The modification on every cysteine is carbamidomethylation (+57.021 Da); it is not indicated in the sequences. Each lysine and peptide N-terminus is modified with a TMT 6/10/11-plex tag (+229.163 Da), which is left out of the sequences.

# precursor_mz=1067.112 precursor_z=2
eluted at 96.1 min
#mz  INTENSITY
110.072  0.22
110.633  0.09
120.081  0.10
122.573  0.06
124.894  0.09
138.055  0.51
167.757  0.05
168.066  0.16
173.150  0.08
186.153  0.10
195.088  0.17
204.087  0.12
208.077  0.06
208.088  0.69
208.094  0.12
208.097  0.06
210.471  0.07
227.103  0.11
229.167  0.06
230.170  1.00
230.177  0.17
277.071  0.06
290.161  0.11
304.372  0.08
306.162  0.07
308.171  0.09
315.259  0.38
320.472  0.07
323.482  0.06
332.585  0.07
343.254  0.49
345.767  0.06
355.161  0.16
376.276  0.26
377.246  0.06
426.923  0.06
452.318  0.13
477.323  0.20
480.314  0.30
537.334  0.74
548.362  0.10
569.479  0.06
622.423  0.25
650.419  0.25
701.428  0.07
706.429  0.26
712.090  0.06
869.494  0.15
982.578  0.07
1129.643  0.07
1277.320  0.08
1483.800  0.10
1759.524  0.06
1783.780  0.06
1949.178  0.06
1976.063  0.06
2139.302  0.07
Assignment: LHGLPEQFLYGTATK (99%)
Mods: only the fixed ones
Monoisotopic mass: 2132.2036 Da
Explained intensity: 60%
Backbone bonds with an ion: 11 of 14
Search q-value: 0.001
Protein match: DNA topoisomerase 2-beta (TOP2B, Q02880)
Residues the ladder does not order: P5-Q7, G11-T12
What each peak is: {"376.276": "y1+", "477.323": "y2+", "548.362": "y3+", "706.429": "y5+", "869.494": "y6+", "982.578": "y7+", "1129.643": "y8+", "1483.800": "y11+", "343.254": "b1+", "480.314": "b2+", "537.334": "b3+", "650.419": "b4+", "315.259": "a1+", "452.318": "a2+", "622.423": "a4+", "195.088": "int HG", "227.103": "int PE", "308.171": "int HGL", "355.161": "int PEQ", "110.072": "Imm-H", "120.081": "Imm-F", "230.170": "cleaved tag"}

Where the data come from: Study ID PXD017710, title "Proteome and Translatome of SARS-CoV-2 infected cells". Source species: Homo sapiens. The proteins were cleaved with trypsin. Tandem mass spectra were obtained on Q Exactive HF by means of HCD fragmentation.